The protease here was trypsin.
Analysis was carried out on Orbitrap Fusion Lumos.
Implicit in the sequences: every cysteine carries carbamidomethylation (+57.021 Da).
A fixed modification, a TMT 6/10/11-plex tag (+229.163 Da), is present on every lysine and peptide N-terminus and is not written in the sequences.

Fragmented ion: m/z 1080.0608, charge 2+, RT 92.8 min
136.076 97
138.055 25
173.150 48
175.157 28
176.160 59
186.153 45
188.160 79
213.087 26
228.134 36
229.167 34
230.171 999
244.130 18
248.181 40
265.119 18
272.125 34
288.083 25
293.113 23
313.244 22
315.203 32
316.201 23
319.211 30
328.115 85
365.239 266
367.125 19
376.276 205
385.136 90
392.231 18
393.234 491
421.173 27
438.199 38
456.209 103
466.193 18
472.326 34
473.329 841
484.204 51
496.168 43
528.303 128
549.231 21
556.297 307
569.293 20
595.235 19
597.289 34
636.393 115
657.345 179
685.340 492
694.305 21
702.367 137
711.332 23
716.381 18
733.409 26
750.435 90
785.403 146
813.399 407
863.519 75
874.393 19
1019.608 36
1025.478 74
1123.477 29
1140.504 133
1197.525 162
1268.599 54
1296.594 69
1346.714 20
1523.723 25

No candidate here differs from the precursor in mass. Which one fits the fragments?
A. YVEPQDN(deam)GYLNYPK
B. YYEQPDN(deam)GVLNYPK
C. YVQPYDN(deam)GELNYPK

Chosen: B (YYEQPDN(deam)GVLNYPK). b and y ions matched in the spectrum: 9 for A, 16 for B and 8 for C.

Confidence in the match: 99%
Explained peaks:
- y1, 376.276
- y2, 473.329
- y3, 636.393
- y4, 750.435
- y5, 863.519
- y7, 1019.608
- y10, 1346.714
- b1, 393.234
- b2, 556.297
- b3, 685.340
- b4, 813.399
- b6, 1025.478
- b7, 1140.504
- b8, 1197.525
- b9, 1296.594
- b11, 1523.723
- y4-NH3, 733.409
- b7-NH3, 1123.477
- a1, 365.239
- a2, 528.303
- a3, 657.345
- a4, 785.403
- a9, 1268.599
- int PD, 213.087
- int LN, 228.134
- int YE-CO, 265.119
- int N(deam)GV, 272.125
- int DN(deam)G, 288.083
- int YE, 293.113
- int PDN(deam), 328.115
- int PDN(deam)G, 385.136
- int YEQ, 421.173
- int PDN(deam)GV, 484.204
- int PDN(deam)GVL, 597.289
- imm(Y), 136.076
- whole tag, 230.171